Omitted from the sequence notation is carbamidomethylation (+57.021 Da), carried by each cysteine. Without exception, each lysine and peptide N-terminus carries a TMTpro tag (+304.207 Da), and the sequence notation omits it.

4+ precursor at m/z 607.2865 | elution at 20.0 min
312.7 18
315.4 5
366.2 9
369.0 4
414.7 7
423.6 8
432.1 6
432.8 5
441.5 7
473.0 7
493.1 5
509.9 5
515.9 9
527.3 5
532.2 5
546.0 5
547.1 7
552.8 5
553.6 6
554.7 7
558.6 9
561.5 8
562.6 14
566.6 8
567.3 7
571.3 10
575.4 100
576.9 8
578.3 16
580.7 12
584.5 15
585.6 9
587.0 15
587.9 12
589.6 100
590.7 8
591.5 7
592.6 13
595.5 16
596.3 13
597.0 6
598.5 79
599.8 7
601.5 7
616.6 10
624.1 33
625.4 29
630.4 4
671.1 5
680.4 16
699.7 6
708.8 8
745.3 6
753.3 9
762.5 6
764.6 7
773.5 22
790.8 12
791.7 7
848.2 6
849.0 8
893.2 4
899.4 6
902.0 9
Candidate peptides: {"STHTDGGGSSPAGEQEPSQHR": "very strong"}
Modifications: only the fixed ones | Calculated mass: 2425.1179 Da | Precursor error: -0.4 ppm | Share of listed intensity explained: 20% | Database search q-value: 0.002 | Protein match: Papilin (PAPLN, O95428) | Residues: 822-842 | Protein's organism: Homo sapiens | Neutral mass: 2425.117 Da
Ions assigned:
y5^2 312.7
b4^2 366.2
b5^2 423.6
y4 527.3
b10^2 596.3
y5 624.1
b3 630.4
b12^2 680.4
b13^2 708.8
y6 753.3
y15^2 762.5
b14^2 773.5
y16^2 790.8
b16^2 902.0

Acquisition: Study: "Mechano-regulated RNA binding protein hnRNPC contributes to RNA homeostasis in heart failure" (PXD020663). The origin of the sample is Homo sapiens. The study asks how extracellular matrix remodelling in heart failure changes the RNA-binding protein hnRNPC, its localisation to the sarcomeric Z-disk, and alternative splicing. The proteomics part uses hnRNPC immunoprecipitation and TMT-labelled quantitative proteomics. FASP tryptic digestion, TMTpro 16-plex or TMT 10-plex labelling, basic reversed-phase prefractionation into 10 concatenated fractions, nanoLC on C18 Orbitrap Fusion Lumos, data-dependent SPS-MS3 reporter quantitation. Digestion of the proteins employed trypsin. The instrument in this experiment was Orbitrap Fusion Lumos; ions were fragmented by CID. Fragment masses are of low resolution, good to about 0.5 m/z.